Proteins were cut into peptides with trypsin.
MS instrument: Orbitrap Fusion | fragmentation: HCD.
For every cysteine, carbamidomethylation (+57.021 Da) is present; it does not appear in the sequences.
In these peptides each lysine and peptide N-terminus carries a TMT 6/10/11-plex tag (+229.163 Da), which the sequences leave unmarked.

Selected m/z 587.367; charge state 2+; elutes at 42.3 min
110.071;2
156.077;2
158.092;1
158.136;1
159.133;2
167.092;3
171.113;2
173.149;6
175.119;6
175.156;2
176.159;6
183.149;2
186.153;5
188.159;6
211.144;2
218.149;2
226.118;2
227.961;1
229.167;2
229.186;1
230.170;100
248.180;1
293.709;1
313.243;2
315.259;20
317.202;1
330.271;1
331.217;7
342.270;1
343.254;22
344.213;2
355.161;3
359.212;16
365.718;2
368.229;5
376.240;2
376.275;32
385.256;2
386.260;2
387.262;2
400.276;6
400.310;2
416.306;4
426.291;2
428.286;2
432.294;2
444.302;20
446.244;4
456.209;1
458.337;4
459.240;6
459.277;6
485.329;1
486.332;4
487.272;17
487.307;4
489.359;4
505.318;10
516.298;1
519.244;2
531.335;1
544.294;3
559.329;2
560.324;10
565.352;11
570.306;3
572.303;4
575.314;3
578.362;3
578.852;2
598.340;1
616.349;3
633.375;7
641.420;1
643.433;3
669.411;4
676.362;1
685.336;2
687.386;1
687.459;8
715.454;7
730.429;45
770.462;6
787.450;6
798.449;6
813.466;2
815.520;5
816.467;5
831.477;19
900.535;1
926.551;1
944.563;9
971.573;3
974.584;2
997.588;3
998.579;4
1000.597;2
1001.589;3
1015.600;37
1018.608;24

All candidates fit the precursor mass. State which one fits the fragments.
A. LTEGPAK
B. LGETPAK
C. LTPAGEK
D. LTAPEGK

Choice C, LTPAGEK. The b and y ion matches total 7 for A, 5 for B, 10 for C and 7 for D.

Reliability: fairly high, 90%
Ion assignments:
376.275 → y1
505.318 → y2
633.375 → y4
730.429 → y5
365.718 → y5^2+
831.477 → y6
343.254 → b1
444.302 → b2
669.411 → b5
798.449 → b6
487.307 → y2-H2O
616.349 → y4-NH3
813.466 → y6-H2O
426.291 → b2-H2O
315.259 → a1
416.306 → a2
641.420 → a5
770.462 → a6
578.362 → parent-H2O^2+
578.852 → parent-NH3^2+
226.118 → int PAG
355.161 → int PAGE
230.170 → cleaved tag